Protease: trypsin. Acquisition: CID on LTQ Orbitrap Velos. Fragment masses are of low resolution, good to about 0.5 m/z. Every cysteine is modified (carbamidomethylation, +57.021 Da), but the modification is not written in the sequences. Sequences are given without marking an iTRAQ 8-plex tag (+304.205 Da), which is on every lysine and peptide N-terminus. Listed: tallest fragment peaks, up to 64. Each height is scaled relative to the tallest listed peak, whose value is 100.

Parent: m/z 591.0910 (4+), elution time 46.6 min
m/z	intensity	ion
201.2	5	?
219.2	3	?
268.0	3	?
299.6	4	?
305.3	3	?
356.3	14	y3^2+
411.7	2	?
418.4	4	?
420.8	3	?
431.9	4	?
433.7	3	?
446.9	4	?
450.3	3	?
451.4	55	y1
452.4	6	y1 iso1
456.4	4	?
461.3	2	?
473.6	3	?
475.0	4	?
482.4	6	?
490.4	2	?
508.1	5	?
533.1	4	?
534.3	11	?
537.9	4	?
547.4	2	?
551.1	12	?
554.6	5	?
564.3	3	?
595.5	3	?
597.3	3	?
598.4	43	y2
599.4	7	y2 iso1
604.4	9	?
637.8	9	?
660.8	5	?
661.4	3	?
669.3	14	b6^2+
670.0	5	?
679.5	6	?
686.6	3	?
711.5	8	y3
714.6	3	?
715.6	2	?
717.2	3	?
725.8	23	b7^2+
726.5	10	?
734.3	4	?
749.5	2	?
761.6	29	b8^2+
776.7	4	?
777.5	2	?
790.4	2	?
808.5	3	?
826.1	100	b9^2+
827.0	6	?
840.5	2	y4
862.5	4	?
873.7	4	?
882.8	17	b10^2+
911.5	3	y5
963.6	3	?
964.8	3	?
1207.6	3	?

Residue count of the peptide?
Residues: 12.

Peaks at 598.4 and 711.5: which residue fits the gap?
Between the peaks lies a gap of 113.1, matching leucine or isoleucine (L/I), for which the residue mass is 113.1.

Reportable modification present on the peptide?
Yes. Modification entry: oxidation on M11.

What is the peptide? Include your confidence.
EKLENDIAEIM[Oxidation]K [confident]

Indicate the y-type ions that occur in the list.
y1, y2, y3, y4 and y5.

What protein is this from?
CAP-Gly domain-containing linker protein 1 (Clip1, Q9JK25, Rattus norvegicus), residues 797 to 808 (shared; other genes: 1).

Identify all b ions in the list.
b6, b7, b8, b9 and b10.

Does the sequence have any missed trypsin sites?
The number of missed sites is 1: after K2.